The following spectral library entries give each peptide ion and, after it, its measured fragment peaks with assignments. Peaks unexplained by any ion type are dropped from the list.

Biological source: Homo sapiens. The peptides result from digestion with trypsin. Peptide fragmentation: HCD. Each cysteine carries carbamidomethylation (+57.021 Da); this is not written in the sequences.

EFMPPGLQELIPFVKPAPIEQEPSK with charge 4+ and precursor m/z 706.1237
mz 101.071 intens 13 [immonium Q]
mz 102.055 intens 11 [a1]
mz 104.053 intens 38 [immonium M]
mz 120.081 intens 37 [immonium F]
mz 129.102 intens 63 [y1-H2O]
mz 130.086 intens 8 [y1-NH3]
mz 147.112 intens 17 [y1]
mz 183.149 intens 10 [IP-CO internal]
mz 211.144 intens 6 [IP internal]
mz 215.139 intens 7 [EL-CO internal]
mz 217.133 intens 26 [PF-CO internal]
mz 228.170 intens 27 [VK internal]
mz 243.132 intens 6 [EL internal]
mz 245.128 intens 75 [PF internal]
mz 249.123 intens 33 [a2]
mz 252.133 intens 12 [PPG internal]
mz 258.109 intens 9 [QE internal]
mz 259.108 intens 9 [b2-H2O]
mz 277.118 intens 43 [b2]
mz 331.197 intens 33 [y3]
mz 344.196 intens 45 [PFV internal]
mz 365.218 intens 10 [PPGL internal]
mz 371.191 intens 7 [LQE internal]
mz 390.147 intens 14 [b3-H2O]
mz 408.157 intens 6 [b3]
mz 464.241 intens 13 [y8++]
mz 472.291 intens 18 [PFVK internal]
mz 493.276 intens 18 [PPGLQ internal]
mz 522.954 intens 26 [y14+++]
mz 525.266 intens 6 [PGLQE internal]
mz 548.287 intens 7 [y10++]
mz 588.299 intens 7 [y5]
mz 612.333 intens 16 [y11++]
mz 622.318 intens 45 [PPGLQE internal]
mz 640.384 intens 8 [PFVKPA internal]
mz 659.278 intens 6 [b6]
mz 661.869 intens 7 [y12++]
mz 717.336 intens 10 [y6]
mz 735.402 intens 40 [y13++]
mz 772.366 intens 10 [b7]
mz 783.928 intens 100 [y14++]
mz 840.472 intens 11 [y15++]
mz 927.476 intens 21 [y8]
mz 1029.467 intens 16 [b9]
mz 1095.565 intens 80 [y10]
mz 1142.555 intens 14 [b10]
mz 1223.662 intens 10 [y11]
P(correct): 99%